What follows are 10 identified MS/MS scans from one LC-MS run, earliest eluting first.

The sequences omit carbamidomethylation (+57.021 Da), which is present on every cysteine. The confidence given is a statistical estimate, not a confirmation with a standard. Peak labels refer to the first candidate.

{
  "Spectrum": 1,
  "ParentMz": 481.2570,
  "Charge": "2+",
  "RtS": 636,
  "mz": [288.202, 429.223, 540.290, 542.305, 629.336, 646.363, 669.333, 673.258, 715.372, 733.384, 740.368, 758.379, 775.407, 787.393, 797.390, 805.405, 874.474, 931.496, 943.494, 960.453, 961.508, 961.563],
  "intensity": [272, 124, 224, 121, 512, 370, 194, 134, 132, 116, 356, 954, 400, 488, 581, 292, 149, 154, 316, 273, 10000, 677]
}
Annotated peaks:
y5	646.363
y6 +E	775.407
y7 +V	874.474
b7	787.393
y3-NH3	429.223
y4-NH3	542.305
y5-NH3	629.336
y6-NH3	758.379
precursor	961.508
Ranking:
- SVESIRDR (99%)
PTMs: none | Calculated mass: 960.4989 Da | Mass error: +0.6 ppm | Bonds covered: 4 of 7 | Precursor neutral mass: 960.499 Da
Likely interfering peptide: YGAEHDIR (2+), giving y2 288.202, y4 540.290, y5 669.333, b6 673.258, y6 740.368, y7 797.390

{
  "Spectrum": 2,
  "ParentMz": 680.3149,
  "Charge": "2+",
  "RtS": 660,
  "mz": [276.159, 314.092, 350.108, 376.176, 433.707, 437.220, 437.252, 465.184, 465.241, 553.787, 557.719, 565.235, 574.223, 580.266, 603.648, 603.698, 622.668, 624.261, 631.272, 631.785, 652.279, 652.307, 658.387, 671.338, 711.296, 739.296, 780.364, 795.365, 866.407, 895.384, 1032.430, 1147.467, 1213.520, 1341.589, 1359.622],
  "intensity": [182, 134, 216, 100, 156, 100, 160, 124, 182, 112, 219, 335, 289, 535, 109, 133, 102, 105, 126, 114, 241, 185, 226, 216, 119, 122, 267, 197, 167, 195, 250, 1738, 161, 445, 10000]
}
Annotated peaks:
y2 +EK	276.159
y6	652.307
y7 +Q	780.364
y8 +D	895.384
y9 +H	1032.430
y10 +D	1147.467
b4	465.241
b5 +D	580.266
b7 +QS	795.365
b8 +A	866.407
b8 2+	433.707
b11 +SME	1213.520
y10-H2O 2+	565.235
a4	437.252
precursor	1359.622
Ranking:
- VIDHDQSASMEK (99%)
PTMs: none | Calculated mass: 1358.6136 Da | Mass error: +1.2 ppm | Bonds covered: 9 of 11 | Precursor neutral mass: 1358.615 Da

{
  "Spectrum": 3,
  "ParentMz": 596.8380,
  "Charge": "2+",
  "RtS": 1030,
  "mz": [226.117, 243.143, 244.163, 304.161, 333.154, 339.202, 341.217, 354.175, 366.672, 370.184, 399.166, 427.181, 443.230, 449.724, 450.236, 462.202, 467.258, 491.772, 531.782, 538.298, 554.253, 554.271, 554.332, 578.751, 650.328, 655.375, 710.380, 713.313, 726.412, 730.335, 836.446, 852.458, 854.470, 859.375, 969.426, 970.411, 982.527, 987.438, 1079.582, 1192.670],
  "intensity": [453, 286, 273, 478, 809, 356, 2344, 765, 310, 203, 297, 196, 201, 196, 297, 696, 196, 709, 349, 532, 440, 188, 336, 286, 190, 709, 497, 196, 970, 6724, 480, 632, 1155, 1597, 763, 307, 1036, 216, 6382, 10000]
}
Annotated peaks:
y2 +PK	244.163
y3 +P	341.217
y6 +AAA	554.332
y7 +T	655.375
y8 +A	726.412
y9 +Q	854.470
y10 +Q	982.527
y10 2+	491.772
y11 +P	1079.582
b3 +LPQ	339.202
b4 +Q	467.258
b5 +A	538.298
b7 +TA	710.380
b9 +AA	852.458
y11-NH3 2+	531.782
b4-NH3	450.236
precursor	1192.670
int(PQQ)	354.175
Ranking:
- LPQQATAAAPPK (99%)
PTMs: none | Calculated mass: 1191.6612 Da | Mass error: +0.2 ppm | Bonds covered: 9 of 11 | Precursor neutral mass: 1191.661 Da
Likely interfering peptide: GFQEPEAEER (2+), giving y2 304.161, b3 333.154, y6 730.335, y7 859.375, y8 987.438

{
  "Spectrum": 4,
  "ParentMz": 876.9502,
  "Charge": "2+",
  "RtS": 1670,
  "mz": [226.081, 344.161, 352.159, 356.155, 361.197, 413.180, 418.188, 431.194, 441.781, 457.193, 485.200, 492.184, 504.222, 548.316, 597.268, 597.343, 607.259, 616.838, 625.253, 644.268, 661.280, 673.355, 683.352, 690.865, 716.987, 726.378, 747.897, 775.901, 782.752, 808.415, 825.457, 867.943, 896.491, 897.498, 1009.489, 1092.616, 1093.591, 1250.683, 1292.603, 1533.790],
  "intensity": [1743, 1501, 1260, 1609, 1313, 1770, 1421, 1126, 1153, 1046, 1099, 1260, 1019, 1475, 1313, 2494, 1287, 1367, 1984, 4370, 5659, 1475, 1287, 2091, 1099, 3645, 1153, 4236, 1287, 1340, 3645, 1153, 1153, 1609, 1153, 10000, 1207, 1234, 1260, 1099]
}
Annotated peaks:
y5	597.343
y6 +E	726.378
y7 +V	825.457
y8 +A	896.491
y10 +PV	1092.616
y12 +GT	1250.683
y13 2+ +D	683.352
y16 2+ +GGA	775.901
b8	661.280
y12-H2O 2+	616.838
y16-NH3	1533.790
b6-H2O	485.200
b12-H2O	1009.489
precursor-H2O 2+	867.943
Ranking:
- TTGGADGTPVAVEATLHR (90%)
PTMs: none | Calculated mass: 1751.8802 Da | Mass error: +3.2 ppm | Bonds covered: 8 of 17 | Precursor neutral mass: 1751.886 Da

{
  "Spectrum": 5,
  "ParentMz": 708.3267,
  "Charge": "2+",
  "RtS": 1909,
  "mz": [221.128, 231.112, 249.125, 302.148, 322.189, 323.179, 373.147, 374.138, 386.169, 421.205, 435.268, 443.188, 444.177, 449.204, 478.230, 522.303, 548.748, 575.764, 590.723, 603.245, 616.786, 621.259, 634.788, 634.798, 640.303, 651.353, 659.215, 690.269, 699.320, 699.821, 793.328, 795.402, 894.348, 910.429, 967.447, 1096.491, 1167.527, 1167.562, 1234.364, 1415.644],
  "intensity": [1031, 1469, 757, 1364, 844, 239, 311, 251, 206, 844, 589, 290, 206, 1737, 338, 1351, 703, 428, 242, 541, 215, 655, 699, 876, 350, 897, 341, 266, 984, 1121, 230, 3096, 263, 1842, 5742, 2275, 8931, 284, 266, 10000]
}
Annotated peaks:
y2 +FR	322.189
y3 +I	435.268
y4 +S	522.303
y5 +E	651.353
y7 +SG	795.402
y8 +D	910.429
y9 +G	967.447
y10 +E	1096.491
y10 2+	548.748
y11 +A	1167.527
y12 2+ +T	634.788
b2 +FT	249.125
b4 +AE	449.204
b6 +GD	621.259
b9 +SGE	894.348
y11-NH3 2+	575.764
b2-H2O	231.112
b3-H2O	302.148
b6-H2O	603.245
b7-H2O	690.269
a2	221.128
precursor-H2O 2+	699.320
precursor-NH3 2+	699.821
precursor	1415.644
Ranking:
- FTAEGDSGESIFR (99%)
PTMs: none | Calculated mass: 1414.6365 Da | Mass error: +1.7 ppm | Bonds covered: 10 of 12 | Precursor neutral mass: 1414.639 Da

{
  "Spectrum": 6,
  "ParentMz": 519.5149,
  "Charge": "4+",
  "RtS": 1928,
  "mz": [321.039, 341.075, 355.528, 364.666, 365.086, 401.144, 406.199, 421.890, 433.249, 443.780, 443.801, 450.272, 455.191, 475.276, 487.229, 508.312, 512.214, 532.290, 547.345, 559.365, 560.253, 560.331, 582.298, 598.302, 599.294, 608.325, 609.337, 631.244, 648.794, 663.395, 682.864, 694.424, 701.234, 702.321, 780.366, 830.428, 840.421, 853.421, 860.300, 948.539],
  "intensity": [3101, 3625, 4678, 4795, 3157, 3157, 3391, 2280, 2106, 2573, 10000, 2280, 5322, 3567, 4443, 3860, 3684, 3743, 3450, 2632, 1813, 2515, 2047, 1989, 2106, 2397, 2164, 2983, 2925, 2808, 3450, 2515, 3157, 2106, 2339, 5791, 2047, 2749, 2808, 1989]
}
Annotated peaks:
y5	609.337
y8 +PNK	948.539
y9 2+ +D	532.290
y16 3+	598.302
b6	582.298
Ranking:
- NAPADIPDAFDPNKTHVPR (90%)
PTMs: none | Calculated mass: 2074.0232 Da | Mass error: +3.5 ppm | Bonds covered: 5 of 18 | Precursor neutral mass: 2074.030 Da

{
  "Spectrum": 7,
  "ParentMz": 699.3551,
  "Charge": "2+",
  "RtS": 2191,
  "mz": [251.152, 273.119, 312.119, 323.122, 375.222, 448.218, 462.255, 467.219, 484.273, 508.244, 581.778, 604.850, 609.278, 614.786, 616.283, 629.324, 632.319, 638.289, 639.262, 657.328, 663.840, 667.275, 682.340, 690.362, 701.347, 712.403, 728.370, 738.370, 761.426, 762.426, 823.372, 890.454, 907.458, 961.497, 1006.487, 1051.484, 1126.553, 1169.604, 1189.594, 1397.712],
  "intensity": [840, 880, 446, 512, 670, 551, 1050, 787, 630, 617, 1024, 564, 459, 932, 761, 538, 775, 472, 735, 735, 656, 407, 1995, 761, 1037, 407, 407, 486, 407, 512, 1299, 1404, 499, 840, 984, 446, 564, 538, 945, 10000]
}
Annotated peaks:
y4	462.255
y6 +WI	761.426
y7 +E	890.454
y10 +ALD	1189.594
y11 2+ +H	663.840
b5	508.244
b7 +EW	823.372
b9 +ID	1051.484
precursor-H2O 2+	690.362
precursor	1397.712
Ranking:
- AHALDEWIDVTK (99%)
PTMs: none | Calculated mass: 1396.6987 Da | Mass error: -2.2 ppm | Bonds covered: 7 of 11 | Precursor neutral mass: 1396.696 Da

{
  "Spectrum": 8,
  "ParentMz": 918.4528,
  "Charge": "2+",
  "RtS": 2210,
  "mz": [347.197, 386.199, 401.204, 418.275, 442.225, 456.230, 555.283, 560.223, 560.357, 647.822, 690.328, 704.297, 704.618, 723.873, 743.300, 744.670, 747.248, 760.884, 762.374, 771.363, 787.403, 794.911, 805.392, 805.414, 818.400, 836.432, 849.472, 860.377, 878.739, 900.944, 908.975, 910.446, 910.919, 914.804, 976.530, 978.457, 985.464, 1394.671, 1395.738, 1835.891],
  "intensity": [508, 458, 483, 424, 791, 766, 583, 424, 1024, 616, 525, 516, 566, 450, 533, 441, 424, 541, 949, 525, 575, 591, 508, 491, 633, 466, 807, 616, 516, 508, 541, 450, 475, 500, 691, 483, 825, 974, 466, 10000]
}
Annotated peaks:
y3 +EAK	347.197
y9	976.530
y13	1394.671
y15 2+ +LQ	818.400
b4	442.225
b6 +DM[+15.9949]	704.297
b8 +GV	860.377
b7-H2O	743.300
precursor	1835.891
Ranking:
- EALQDM[+15.9949]GVQGMTVLEAK (90%)
PTMs: oxidation on M6 | Calculated mass: 1834.8805 Da | Mass error: +5.7 ppm | Bonds covered: 5 of 16 | Precursor neutral mass: 1834.891 Da

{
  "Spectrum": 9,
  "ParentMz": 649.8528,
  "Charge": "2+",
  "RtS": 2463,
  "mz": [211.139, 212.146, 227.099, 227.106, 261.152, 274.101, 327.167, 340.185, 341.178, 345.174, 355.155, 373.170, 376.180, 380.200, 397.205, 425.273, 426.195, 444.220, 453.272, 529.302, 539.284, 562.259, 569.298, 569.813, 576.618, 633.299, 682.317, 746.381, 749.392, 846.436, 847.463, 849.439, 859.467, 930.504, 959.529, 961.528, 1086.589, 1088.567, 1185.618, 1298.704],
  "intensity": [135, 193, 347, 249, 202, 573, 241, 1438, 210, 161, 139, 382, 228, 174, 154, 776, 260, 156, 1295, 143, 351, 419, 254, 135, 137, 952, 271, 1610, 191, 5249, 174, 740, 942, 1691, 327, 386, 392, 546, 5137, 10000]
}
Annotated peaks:
y7	749.392
y8 +P	846.436
y9 +L	959.529
y10 +E	1088.567
y11 +P	1185.618
b3 +LPE	340.185
b4 +L	453.272
precursor	1298.704
int(ELPG)	397.205
Ranking:
- LPELPGEIATMK (90%)
PTMs: none | Calculated mass: 1297.6952 Da | Mass error: -3.2 ppm | Bonds covered: 5 of 11 | Precursor neutral mass: 1297.691 Da

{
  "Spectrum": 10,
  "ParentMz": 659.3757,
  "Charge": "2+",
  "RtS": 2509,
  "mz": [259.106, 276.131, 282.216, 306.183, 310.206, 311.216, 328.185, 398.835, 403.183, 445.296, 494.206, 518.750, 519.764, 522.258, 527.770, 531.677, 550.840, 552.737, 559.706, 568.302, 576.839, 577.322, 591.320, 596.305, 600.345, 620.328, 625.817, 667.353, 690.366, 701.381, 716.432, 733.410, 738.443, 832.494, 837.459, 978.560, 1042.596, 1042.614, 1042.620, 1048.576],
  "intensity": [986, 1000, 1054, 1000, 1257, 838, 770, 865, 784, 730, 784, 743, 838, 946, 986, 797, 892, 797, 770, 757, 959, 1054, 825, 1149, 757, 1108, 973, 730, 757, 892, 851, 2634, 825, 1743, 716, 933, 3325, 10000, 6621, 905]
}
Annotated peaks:
y6	620.328
y7 +L	733.410
y10 +PLV	1042.614
b2 +FQ	276.131
y4-NH3	403.183
y11-H2O 2+	576.839
y11-NH3 2+	577.322
b2-NH3	259.106
b5-NH3	568.302
Ranking:
- FQPLVLTVDGTK (90%)
PTMs: none | Calculated mass: 1316.7340 Da | Mass error: +2.2 ppm | Bonds covered: 3 of 11 | Precursor neutral mass: 1316.737 Da

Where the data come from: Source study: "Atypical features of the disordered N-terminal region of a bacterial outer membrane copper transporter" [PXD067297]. The sample was obtained from Caulobacter vibrioides NA1000. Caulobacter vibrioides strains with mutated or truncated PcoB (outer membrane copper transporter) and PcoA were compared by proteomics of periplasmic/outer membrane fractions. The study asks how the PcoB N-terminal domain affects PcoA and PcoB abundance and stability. Sample details: strain: NA1000; medium: PYE. Digestion enzyme: trypsin. Measured on timsTOF Pro.